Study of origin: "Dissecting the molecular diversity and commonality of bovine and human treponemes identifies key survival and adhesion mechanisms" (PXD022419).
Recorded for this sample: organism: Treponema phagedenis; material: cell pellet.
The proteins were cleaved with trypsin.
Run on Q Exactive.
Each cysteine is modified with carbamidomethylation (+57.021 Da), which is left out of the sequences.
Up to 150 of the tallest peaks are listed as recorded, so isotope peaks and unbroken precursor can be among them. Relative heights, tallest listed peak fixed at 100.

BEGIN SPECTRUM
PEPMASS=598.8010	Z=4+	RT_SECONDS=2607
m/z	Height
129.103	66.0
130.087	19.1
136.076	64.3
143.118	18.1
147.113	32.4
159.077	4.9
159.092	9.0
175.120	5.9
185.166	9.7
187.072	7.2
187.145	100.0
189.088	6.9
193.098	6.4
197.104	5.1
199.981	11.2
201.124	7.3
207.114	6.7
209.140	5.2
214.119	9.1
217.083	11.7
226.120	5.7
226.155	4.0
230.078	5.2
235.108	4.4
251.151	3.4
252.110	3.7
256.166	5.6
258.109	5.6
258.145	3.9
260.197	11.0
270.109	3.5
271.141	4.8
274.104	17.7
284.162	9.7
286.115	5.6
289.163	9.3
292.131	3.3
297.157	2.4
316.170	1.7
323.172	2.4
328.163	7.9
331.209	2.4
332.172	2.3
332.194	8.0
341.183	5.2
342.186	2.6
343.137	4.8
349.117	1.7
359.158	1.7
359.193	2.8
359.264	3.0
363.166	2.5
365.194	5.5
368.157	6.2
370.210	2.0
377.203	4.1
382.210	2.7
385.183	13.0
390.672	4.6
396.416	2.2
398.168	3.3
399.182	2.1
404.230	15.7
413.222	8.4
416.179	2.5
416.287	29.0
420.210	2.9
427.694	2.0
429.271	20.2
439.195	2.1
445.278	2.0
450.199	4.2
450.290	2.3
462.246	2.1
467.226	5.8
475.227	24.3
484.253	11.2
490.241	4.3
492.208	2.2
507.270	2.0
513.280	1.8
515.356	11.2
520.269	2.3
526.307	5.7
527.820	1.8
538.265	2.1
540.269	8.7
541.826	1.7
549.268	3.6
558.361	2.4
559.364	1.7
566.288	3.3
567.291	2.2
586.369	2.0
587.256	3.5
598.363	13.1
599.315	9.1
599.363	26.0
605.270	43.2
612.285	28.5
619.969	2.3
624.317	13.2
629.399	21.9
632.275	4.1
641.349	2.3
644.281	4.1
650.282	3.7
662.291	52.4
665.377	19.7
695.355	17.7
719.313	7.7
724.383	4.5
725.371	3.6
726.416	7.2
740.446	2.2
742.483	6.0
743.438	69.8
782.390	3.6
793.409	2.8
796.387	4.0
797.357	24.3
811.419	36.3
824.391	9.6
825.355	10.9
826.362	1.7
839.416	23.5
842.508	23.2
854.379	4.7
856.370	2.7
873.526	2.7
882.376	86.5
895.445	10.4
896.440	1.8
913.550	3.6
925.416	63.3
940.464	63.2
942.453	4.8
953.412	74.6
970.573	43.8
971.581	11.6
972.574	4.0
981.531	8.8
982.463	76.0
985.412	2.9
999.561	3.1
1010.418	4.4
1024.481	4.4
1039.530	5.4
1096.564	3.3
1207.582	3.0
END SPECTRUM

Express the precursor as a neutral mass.
The neutral mass is 2391.175 Da, from (m/z − 1.00728) × 4.

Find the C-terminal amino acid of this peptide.
Arginine [R].

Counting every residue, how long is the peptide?
Number of residues: 23.

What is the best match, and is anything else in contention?
NGNVINHLYAAGEVTGGIHGENR - very strong

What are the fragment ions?
Y immonium 136.076, y1 175.120, b3 286.115, y2 289.163, b4-NH3 368.157, b4 385.183, y8(2+) 420.210, y4 475.227, y10(2+) 520.269, b10-NH3(2+) 540.269, y5 612.285, y6 725.371, y7 782.390, y8 839.416, y9 940.464, y10 1039.530, b10 1096.564, b12-NH3 1207.582
Probable second peptide in the scan: GRFEDGYGAVNNVGVIK, charge 3, m/z 598.98; its peaks: y1 147.113, y2 260.197, y3 359.264, y4 416.287, b4 490.241, y5 515.356, b5 605.270, y6 629.399, b6 662.291, y7 743.438, b7 825.355, y8 842.508, b8 882.376, y9 913.550, b9 953.412, y10 970.573